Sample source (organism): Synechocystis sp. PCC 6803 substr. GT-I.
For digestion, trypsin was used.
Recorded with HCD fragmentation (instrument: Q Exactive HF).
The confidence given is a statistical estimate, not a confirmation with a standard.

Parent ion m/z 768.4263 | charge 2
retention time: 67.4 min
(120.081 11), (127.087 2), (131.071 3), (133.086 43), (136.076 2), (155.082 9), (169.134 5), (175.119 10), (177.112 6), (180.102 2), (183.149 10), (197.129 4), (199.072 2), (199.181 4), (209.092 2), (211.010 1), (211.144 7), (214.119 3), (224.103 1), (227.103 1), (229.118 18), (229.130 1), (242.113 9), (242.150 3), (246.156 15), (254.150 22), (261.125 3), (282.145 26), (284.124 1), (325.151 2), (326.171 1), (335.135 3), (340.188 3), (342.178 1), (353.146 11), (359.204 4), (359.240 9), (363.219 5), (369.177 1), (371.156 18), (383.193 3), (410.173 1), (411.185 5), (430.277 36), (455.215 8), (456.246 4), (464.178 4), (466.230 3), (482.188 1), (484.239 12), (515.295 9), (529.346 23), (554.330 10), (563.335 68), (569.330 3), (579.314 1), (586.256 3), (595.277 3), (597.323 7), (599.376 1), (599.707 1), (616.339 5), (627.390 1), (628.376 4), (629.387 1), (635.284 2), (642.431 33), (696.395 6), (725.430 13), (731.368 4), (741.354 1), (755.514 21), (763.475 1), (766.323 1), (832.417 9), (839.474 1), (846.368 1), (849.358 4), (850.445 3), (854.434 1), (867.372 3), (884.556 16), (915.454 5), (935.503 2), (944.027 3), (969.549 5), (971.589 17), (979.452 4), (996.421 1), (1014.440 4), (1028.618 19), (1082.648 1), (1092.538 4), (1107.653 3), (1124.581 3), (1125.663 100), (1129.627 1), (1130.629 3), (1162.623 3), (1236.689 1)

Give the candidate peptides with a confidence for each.
(pyro)-QAVEPGSEILVAIAR, probability 99%

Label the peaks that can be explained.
{"y11": 1125.663, "y11²⁺": 563.335, "y4": 430.277, "y6": 642.431, "b3": 282.145, "y5": 529.346, "a3": 254.150, "y7": 755.514, "y10": 1028.618, "internal-EPGS": 371.156, "internal-VE": 229.118, "y9": 971.589, "y8": 884.556, "y2": 246.156, "internal-PGSEI": 484.239, "y11-H2O²⁺": 554.330, "y1": 175.119, "a2": 155.082, "y3": 359.240, "internal-PGS": 242.113, "internal-PGSEIL": 597.323, "b4": 411.185, "a4": 383.193, "y11-H2O": 1107.653, "internal-EP-H2O": 209.092, "internal-EPG": 284.124, "y12-H2O": 1236.689, "internal-VEP": 326.171, "internal-PGS-H2O": 224.103, "y2-NH3": 229.130, "internal-EP": 227.103}
Another precursor seems to contribute: ILPIEDMPYLPDGRPIDIALNPLGVPSR (4+), giving y3 359.204, y5 515.295, y6 628.376, y7 725.430, y8 839.474